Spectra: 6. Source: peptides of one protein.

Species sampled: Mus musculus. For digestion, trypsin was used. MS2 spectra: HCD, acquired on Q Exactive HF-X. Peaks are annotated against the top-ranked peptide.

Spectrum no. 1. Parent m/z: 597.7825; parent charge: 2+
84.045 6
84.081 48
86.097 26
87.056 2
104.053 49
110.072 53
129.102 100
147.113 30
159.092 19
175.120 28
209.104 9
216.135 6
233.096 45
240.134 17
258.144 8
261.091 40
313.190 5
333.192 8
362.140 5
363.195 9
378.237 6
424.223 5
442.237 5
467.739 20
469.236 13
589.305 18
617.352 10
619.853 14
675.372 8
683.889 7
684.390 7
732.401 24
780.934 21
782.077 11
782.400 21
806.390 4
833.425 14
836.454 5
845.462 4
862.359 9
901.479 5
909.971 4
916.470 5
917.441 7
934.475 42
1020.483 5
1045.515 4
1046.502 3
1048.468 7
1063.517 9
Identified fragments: 147.113: y1; 333.192: y2; 617.352: y4; 833.425: y6; 934.475: y7; 467.739: y7^2; 1063.517: y8; 261.091: b2; 362.140: b3; 129.102: y1-18; 916.470: y7-18; 917.441: y7-17; 1045.515: y8-18; 233.096: a2; 84.045: imm. E-18; 84.081: imm. K-17; 104.053: imm. M; 159.092: imm. W
Top hit: METTDRQWK (99%)

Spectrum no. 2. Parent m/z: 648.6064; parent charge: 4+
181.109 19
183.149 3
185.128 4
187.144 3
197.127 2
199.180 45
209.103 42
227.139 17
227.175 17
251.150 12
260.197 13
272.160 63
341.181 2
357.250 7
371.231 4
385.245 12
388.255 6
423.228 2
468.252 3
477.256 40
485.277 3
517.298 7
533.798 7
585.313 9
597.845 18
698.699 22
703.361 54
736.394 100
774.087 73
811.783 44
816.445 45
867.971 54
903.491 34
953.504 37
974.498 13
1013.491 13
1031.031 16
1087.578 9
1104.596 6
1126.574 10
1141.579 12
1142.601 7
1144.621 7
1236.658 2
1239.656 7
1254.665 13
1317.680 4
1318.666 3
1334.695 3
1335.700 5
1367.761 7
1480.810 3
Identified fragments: 260.197: y2; 388.255: y3; 517.298: y4; 703.361: y6; 816.445: y7; 953.504: y8; 477.256: y8^2; 533.798: y9^2; 597.845: y10^2; 698.699: y17^3; 736.394: y18^3; 774.087: y19^3; 811.783: y20^3; 272.160: b3; 385.245: b4; 371.231: y3-17; 468.252: y8-18^2; 357.250: a4; 185.128: AL internal; 199.180: LI-28 internal; 227.175: LI internal; 251.150: IH internal
Top hit: SALIIEQRELEDKIHLGEEQLK (99%)

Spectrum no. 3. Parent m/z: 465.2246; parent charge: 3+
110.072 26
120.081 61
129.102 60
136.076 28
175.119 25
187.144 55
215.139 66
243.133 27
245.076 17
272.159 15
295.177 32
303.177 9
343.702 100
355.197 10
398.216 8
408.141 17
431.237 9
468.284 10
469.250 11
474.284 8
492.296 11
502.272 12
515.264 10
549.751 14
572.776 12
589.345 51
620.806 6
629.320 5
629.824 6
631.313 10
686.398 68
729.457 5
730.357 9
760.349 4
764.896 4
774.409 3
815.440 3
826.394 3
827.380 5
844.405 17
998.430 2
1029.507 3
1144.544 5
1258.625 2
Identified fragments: 175.119: y1; 303.177: y2; 431.237: y3; 502.272: y4; 631.313: y5; 760.349: y6; 245.076: b2; 408.141: b3; 136.076: imm. Y
Top hit: DEYLLEEAQQR (99%)
Further peaks fit a co-eluting peptide: IEPPGLFR, 2+, precursor 464.77. Ions: 243.133: b2; 492.296: y4; 589.345: y5; 686.398: y6; 815.440: y7

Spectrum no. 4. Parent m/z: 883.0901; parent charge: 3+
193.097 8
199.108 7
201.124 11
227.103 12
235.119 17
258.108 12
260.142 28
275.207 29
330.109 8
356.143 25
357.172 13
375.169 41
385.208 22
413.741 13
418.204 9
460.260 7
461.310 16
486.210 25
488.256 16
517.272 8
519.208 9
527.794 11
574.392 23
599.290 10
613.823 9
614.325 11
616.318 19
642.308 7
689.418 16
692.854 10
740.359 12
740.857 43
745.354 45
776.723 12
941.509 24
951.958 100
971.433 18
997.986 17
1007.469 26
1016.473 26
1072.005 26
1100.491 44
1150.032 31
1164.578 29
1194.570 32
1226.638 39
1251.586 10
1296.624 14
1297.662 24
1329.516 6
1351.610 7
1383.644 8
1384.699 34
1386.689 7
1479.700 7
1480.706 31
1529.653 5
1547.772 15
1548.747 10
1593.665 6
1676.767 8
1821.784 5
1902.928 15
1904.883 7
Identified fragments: 275.207: y2; 461.310: y4; 574.392: y5; 689.418: y6; 413.741: y7^2; 941.509: y8; 527.794: y9^2; 1226.638: y11; 613.823: y11^2; 1297.662: y12; 1384.699: y13; 692.854: y13^2; 1547.772: y14; 1902.928: y17; 951.958: y17^2; 1016.473: y18^2; 1194.570: y21^2; 260.142: b2; 375.169: b3; 488.256: b4; 616.318: b5; 745.354: b6; 971.433: b8; 1100.491: b9; 1593.665: b14; 1821.784: b16; 1007.469: y18-18^2; 1072.005: y19-17^2; 599.290: b5-17; 460.260: a4; 199.108: EP-28 internal; 201.124: LS internal; 227.103: EP internal; 258.108: QE internal; 356.143: EPE internal; 519.208: PEEY internal; 614.325: y11^2 isotope
Top hit: MKDLQEPEEYSAGDLDHDLSVKK (99%)

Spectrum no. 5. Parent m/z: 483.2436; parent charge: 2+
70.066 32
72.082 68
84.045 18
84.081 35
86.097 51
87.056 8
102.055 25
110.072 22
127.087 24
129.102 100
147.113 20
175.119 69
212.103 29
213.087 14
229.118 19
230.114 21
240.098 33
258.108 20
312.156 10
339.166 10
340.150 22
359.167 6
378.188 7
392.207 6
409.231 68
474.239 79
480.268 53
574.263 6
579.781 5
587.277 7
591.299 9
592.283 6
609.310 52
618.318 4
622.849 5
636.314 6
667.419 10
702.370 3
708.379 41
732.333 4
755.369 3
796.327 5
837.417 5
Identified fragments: 175.119: y1; 409.231: y3; 480.268: y4; 609.310: y5; 708.379: y6; 837.417: y7; 258.108: b2; 392.207: y3-17; 591.299: y5-18; 592.283: y5-17; 240.098: b2-18; 339.166: b3-18; 340.150: b3-17; 230.114: a2; 474.239: precursor-18^2; 229.118: EV internal; 70.066: imm. P; 72.082: imm. V; 84.045: imm. E-18; 102.055: imm. E; 110.072: imm. H
Top hit: QEVEAPHR (99%)

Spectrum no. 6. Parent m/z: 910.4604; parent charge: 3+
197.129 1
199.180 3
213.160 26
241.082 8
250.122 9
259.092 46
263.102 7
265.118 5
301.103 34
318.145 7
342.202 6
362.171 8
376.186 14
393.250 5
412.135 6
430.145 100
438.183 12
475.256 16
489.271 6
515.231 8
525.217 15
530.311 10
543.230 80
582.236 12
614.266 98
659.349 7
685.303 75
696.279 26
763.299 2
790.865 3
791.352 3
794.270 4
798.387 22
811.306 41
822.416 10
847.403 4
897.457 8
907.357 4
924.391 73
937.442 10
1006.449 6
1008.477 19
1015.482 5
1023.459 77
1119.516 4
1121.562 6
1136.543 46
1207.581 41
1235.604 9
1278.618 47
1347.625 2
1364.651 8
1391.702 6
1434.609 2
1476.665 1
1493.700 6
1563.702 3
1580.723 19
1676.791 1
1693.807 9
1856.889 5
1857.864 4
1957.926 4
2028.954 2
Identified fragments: 393.250: y3; 197.129: y3^2; 530.311: y4; 659.349: y5; 822.416: y6; 937.442: y7; 1008.477: y8; 1121.562: y9; 1235.604: y10; 1364.651: y11; 1493.700: y12; 1580.723: y13; 790.865: y13^2; 1693.807: y14; 847.403: y14^2; 1957.926: y16; 2028.954: y17; 213.160: b2; 475.256: b4; 1347.625: y11-17; 1476.665: y12-17; 1563.702: y13-17; 1676.791: y14-17
Top hit: IVFDILATYLSEENLADYEHFVK (99%)

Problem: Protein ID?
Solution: Protein Shroom2 (Shroom2, A2ALU4).

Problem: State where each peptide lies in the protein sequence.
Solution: METTDRQWK (369-377), QEVEAPHR (1136-1143), DEYLLEEAQQR (1222-1232), MKDLQEPEEYSAGDLDHDLSVKK (1280-1302), IVFDILATYLSEENLADYEHFVK (1423-1445), SALIIEQRELEDKIHLGEEQLK (1448-1469).

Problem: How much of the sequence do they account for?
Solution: 96 of its 1481 residues (6%).